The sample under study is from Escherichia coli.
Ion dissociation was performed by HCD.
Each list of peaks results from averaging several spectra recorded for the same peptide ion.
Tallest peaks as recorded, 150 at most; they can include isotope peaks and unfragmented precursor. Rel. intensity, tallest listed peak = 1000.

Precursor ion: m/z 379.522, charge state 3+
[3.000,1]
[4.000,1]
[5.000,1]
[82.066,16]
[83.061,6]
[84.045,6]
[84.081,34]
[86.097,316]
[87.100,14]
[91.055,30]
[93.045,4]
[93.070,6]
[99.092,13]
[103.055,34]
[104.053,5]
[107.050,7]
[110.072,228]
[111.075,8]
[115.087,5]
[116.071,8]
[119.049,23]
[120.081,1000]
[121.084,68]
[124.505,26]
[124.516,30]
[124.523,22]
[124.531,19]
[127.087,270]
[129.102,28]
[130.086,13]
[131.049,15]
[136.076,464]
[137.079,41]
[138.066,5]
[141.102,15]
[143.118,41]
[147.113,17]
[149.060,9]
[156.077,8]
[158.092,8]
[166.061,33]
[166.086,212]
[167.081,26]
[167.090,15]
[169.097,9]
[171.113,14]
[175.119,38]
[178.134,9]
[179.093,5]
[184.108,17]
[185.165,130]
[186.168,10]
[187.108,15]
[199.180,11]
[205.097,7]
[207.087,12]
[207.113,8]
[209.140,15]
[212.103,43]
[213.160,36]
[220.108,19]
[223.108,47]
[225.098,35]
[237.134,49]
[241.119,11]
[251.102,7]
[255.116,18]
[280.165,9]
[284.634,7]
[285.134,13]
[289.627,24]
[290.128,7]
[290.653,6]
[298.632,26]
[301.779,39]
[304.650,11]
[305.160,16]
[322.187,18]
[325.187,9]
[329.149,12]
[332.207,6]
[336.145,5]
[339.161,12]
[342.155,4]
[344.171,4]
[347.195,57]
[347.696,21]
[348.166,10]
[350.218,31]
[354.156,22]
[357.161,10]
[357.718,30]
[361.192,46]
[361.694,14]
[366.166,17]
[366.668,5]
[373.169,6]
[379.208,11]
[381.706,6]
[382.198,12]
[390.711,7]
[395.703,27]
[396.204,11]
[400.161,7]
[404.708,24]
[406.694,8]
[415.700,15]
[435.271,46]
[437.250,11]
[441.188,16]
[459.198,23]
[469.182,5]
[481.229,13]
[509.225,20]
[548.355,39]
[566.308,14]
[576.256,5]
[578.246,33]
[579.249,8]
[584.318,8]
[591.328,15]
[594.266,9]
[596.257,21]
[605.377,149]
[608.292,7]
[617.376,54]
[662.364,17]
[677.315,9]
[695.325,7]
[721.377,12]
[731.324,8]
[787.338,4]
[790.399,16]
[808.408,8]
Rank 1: LVHSFHSYF, 0.99
Calculated monoisotopic mass: 1135.5451 Da | Cleavages seen: 7 of 8 | From protein: Acyl-CoA thioesterase 2 (tesB, P0AGG2) | Species: Escherichia coli
Annotation: 86.097 -> imm L/I | 87.100 -> imm L/I+i | 110.072 -> imm H | 111.075 -> imm H+i | 120.081 -> imm F | 121.084 -> imm F+i | 136.076 -> imm Y | 137.079 -> imm Y+i | 166.086 -> y1 | 167.090 -> y1+i | 185.165 -> a2 | 186.168 -> a2+i | 207.087 -> HS-18 internal | 209.140 -> VH-28 internal | 213.160 -> b2 | 223.108 -> SY-28 internal | 225.098 -> HS internal | 237.134 -> VH internal | 251.102 -> SY internal | 285.134 -> FH internal | 329.149 -> y2 | 332.207 -> b3-18 | 350.218 -> b3 | 361.192 -> b6(2+) | 361.694 -> b6(2+)+i | 395.703 -> b7-18(2+) | 396.204 -> b7-18(2+)+i | 404.708 -> b7(2+) | 437.250 -> b4 | 459.198 -> SFHS internal | 509.225 -> HSFH internal | 566.308 -> b5-18 | 584.318 -> b5 | 721.377 -> b6 | 787.338 -> y6 | 790.399 -> b7-18 | 808.408 -> b7